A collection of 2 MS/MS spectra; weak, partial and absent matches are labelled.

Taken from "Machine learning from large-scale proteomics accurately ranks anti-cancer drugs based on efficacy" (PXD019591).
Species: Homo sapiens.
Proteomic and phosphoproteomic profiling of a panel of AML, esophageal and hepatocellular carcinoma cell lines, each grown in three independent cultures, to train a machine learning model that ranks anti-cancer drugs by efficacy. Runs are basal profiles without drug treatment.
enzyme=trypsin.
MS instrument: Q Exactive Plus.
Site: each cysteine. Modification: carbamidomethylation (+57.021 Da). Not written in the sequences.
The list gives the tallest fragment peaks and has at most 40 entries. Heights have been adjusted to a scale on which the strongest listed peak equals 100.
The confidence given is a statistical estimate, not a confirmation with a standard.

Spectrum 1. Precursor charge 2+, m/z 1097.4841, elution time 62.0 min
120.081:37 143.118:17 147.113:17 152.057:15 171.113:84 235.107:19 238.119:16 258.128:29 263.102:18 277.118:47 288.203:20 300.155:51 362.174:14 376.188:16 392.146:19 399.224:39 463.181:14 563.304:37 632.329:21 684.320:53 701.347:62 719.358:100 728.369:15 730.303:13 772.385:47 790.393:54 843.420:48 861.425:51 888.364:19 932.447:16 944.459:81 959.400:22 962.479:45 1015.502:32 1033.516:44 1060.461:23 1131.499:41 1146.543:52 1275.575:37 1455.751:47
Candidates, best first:
1) VALDFEQEMATAASS[+79.9663]SSLEK (prob. 0.75)
2) VALDFEQEMATAASSSS[+79.9663]LEK (prob. 0.20)
3) VALDFEQEMATAASSS[+79.9663]SLEK (prob. 0.05)
Peak identities (top candidate): 147.113 = y1+; 563.304 = y5+; 730.303 = y6+; 888.364 = y8+; 959.400 = y9+; 1060.461 = y10+; 1131.499 = y11+; 171.113 = b2+; 399.224 = b4+; 932.447 = b8+; 632.329 = y6-H3PO4+; 719.358 = y7-H3PO4+; 790.393 = y8-H3PO4+; 861.425 = y9-H3PO4+; 962.479 = y10-H3PO4+; 1033.516 = y11-H3PO4+; 143.118 = a2+; 235.107 = int. DF-CO; 263.102 = int. DF; 277.118 = int. FE; 300.155 = int. ALD; 376.188 = int. LDF; 392.146 = int. DFE; 120.081 = Imm-F

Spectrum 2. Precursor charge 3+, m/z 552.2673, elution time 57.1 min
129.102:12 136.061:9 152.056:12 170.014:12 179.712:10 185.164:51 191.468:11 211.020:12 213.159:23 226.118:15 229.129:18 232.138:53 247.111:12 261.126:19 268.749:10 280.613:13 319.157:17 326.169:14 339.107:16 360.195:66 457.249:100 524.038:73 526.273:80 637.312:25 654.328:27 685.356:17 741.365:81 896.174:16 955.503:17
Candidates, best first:
1) LVM[+15.9949]LETLSQS[+79.9663]PQGR (prob. 0.75)
Peak identities: 232.138 = y2+; 457.249 = y4+; 229.129 = y4++; 213.159 = b2+; 360.195 = b3+; 526.273 = y5-H3PO4+; 654.328 = y6-H3PO4+; 741.365 = y7-H3PO4+; 685.356 = b6-H2O+; 185.164 = a2+; 226.118 = int. PQ; 247.111 = int. VM[+15.9949]; 261.126 = int. M[+15.9949]L